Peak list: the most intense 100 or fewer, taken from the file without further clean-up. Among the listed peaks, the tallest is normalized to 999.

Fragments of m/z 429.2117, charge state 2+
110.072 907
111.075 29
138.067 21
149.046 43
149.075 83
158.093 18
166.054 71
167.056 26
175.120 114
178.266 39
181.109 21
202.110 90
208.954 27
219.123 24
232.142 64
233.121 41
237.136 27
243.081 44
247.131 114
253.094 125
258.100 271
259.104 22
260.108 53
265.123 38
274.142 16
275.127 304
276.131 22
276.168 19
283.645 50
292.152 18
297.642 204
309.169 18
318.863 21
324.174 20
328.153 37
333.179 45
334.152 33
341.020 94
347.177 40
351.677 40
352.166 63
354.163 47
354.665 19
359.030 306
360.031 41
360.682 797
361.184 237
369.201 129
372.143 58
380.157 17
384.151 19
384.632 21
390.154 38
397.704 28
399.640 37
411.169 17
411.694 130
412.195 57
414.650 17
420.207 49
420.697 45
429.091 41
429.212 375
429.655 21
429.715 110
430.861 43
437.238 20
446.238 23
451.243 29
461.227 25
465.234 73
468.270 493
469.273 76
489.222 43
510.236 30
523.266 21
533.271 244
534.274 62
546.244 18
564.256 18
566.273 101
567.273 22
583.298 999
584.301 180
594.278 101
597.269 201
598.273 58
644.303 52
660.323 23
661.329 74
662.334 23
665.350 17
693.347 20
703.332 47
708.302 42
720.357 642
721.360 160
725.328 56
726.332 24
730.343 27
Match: HHDVHGR
ID confidence: 0.99
Mods: none | Mass error: +4.2 ppm | Explained intensity: 64% | Backbone bonds with an ion: 6 of 6 | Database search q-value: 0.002 | Protein's organism: Rhizobium etli | Observed mass: 856.409 Da | Peptide ends: one end was not made by the enzyme
Fragment matches: 175.12 -> y1, 232.14 -> y2, 369.20 -> y3, 468.27 -> y4, 583.30 -> y5, 292.15 -> y5 2+, 720.36 -> y6, 360.68 -> y6 2+, 275.13 -> b2, 390.15 -> b3, 489.22 -> b4, 158.09 -> y1-NH3, 451.24 -> y4-NH3, 566.27 -> y5-NH3, 703.33 -> y6-NH3, 351.68 -> y6-H2O 2+, 352.17 -> y6-NH3 2+, 372.14 -> b3-H2O, 247.13 -> a2, 461.23 -> a4, 420.21 -> precursor-H2O 2+, 420.70 -> precursor-NH3 2+, 429.21 -> precursor 2+, 237.14 -> int(VH), 253.09 -> int(HD), 110.07 -> imm(H), 111.08 -> imm(H) iso1, 276.13 -> b2 iso1, 361.18 -> y6 2+ iso1, 429.72 -> precursor 2+ iso1, 469.27 -> y4 iso1, 567.27 -> y5-NH3 iso1, 584.30 -> y5 iso1, 721.36 -> y6 iso1

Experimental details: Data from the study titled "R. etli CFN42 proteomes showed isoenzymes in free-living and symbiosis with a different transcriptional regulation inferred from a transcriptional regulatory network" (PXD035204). The sample was taken from Rhizobium etli CFN 42. Sample conditions: strain: CFN42; material: bacteroids from root nodules; setting: symbiosis with Phaseolus vulgaris; time: 18 days post-inoculation. The sample was digested using trypsin. The peptide ions were fragmented by HCD; the mass spectrometer was LTQ.